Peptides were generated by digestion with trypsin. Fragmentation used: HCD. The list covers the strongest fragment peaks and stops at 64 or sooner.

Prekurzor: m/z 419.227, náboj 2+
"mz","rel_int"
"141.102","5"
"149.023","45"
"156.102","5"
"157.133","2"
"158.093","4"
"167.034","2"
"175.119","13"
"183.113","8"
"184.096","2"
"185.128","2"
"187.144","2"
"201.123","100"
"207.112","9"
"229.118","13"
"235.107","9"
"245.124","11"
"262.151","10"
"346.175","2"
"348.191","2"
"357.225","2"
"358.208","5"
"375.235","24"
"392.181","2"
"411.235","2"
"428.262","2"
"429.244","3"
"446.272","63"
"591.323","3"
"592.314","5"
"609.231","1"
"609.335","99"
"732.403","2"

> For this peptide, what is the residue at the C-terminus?
Residue: arginine (R).

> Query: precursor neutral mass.
In daltons, 836.439, from (m/z − 1.00728) × 2.

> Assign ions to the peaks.
157.133 is int. AL-CO | 158.093 is y1-NH3 | 175.119 is y1 | 185.128 is int. AL | 201.123 is a2 | 207.112 is int. YA-CO | 229.118 is b2 | 235.107 is int. YA | 245.124 is y2-NH3 | 262.151 is y2 | 348.191 is int. LYA | 357.225 is y3-H2O | 358.208 is y3-NH3 | 375.235 is y3 | 392.181 is b3 | 428.262 is y4-H2O | 429.244 is y4-NH3 | 446.272 is y4 | 591.323 is y5-H2O | 592.314 is y5-NH3 | 609.335 is y5

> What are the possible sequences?
DLYALSR
Match probability: 99%